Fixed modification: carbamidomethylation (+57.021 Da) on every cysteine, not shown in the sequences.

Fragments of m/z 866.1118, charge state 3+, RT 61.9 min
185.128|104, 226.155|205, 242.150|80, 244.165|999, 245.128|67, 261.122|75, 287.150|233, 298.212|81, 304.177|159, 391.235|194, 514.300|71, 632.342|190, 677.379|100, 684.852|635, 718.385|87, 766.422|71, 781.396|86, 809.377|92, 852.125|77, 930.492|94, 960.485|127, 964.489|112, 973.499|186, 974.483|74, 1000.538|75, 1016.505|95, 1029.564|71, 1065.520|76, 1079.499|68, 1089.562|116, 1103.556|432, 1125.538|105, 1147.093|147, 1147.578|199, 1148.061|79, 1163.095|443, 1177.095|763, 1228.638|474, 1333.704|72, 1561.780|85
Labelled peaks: 244.165 = y2, 1177.095 = b19++, 684.852 = y11++, 1228.638 = b10, 1103.556 = b18++, 287.150 = b2-NH3, 226.155 = y2-H2O, 391.235 = y3, 973.499 = b16++, 304.177 = b2, 1147.093 = y19++, 960.485 = y16++, 1089.562 = y18-H2O++, 964.489 = b16-H2O++, 677.379 = b5, 1065.520 = y9, 261.122 = PY internal, 1000.538 = b8, 245.128 = FP internal
Best candidate: FRPYLPPEIDFRPETSPYFPK
Match confidence: very likely
Modified residues: none
Calculated mass: 2595.3162 Da
Mass error: -1.0 ppm
Intensity explained: 69%
Backbone bonds with an ion: 8 of 20
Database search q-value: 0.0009
Protein match: Obscurin (PSYICH_LOCUS8494, A0A9P0GFX6)
Protein positions: 3160-3180
Protein's organism: Psylliodes chrysocephalus

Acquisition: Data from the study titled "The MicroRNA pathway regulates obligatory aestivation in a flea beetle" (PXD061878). Source organism: Psylliodes chrysocephalus. Proteolytic enzyme: trypsin. Fragmentation: HCD; instrument: Q Exactive.